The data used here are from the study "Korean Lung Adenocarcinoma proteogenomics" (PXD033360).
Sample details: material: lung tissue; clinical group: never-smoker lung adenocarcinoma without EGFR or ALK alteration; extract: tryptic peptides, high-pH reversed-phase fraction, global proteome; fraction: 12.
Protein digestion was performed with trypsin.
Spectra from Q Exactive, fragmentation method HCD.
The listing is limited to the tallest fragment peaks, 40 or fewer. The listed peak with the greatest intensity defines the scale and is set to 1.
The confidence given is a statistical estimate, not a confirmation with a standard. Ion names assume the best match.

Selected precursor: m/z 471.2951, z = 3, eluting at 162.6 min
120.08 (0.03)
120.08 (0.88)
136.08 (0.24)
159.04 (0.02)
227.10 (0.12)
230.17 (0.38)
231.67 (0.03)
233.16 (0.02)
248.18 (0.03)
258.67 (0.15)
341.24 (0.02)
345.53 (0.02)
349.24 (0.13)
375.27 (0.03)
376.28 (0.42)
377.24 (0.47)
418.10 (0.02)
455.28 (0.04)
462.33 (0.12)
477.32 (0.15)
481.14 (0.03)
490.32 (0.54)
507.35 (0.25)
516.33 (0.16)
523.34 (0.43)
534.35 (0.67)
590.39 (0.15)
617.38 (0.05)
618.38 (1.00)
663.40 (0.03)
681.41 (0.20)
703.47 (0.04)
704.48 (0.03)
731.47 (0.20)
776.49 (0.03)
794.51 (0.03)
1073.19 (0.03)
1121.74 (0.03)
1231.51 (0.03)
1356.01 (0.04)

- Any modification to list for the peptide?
  Yep: a TMT 6/10/11-plex tag on the N-terminus and a TMT 6/10/11-plex tag on K8.

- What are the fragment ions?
  y1: 376.28
y2: 477.32
y3: 534.35
y4: 681.41
b1: 377.24
b2: 490.32
b3: 618.38
b4: 731.47
y3-H2O: 516.33
y3-H2O^2: 258.67
y4-H2O: 663.40
y5-H2O: 776.49
a1: 349.24
a2: 462.33
a3: 590.39
a4: 703.47
imm(F): 120.08
tag ion: 230.17

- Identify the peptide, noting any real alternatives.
  (tmt)-FLQLFGTK(tmt) (99%)

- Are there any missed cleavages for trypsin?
  It has none.

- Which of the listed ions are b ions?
  b1, b2, b3 and b4.

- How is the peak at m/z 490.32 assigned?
  At m/z 490.32: b2, corresponding to the first 2 residues (FL), charge 1+.